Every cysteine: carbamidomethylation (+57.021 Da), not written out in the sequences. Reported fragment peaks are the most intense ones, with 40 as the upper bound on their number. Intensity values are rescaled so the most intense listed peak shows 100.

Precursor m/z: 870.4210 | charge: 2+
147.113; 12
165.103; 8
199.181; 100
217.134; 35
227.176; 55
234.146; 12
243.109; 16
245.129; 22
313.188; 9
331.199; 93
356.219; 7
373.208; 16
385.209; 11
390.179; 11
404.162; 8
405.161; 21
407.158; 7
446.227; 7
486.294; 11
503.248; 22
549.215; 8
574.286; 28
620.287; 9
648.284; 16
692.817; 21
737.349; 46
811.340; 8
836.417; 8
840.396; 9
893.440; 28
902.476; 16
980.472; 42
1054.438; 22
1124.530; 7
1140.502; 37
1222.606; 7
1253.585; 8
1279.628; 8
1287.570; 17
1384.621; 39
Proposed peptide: LIEPFCSGVYAGDPSK
P(correct): 0.99
Mods: only the fixed ones
Precursor mass error: +2.2 ppm
Backbone bonds with an ion: 14 of 15
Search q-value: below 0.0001
Measured neutral mass: 1738.827 Da
Order not fixed by the main ion series: none
Matched peaks: y1+ 147.113, a2+ 199.181, int. PF-CO 217.134, b2+ 227.176, y2+ 234.146, int. PF 245.129, y3-H2O+ 313.188, y3+ 331.199, b3+ 356.219, int. CSGV 404.162, int. PFC 405.161, int. YAGD 407.158, y4+ 446.227, y5+ 503.248, int. PFCSG 549.215, y6+ 574.286, int. PFCSGV 648.284, y13++ 692.817, y7+ 737.349, y8+ 836.417, y9+ 893.440, y10+ 980.472, y11+ 1140.502, y12+ 1287.570, y13+ 1384.621

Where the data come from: Species sampled: Arabidopsis thaliana. Total protein from 11-day-old whole seedlings, chloroform-methanol precipitation, urea lysis, DTT/iodoacetamide, overnight tryptic digestion, C18 desalting; label-free LC-MS/MS on an Orbitrap Fusion Lumos. Recorded for this sample: material: whole seedlings; time: 11 days old. Digestion enzyme: trypsin. Acquisition details: instrument Orbitrap Fusion Lumos, fragmentation HCD.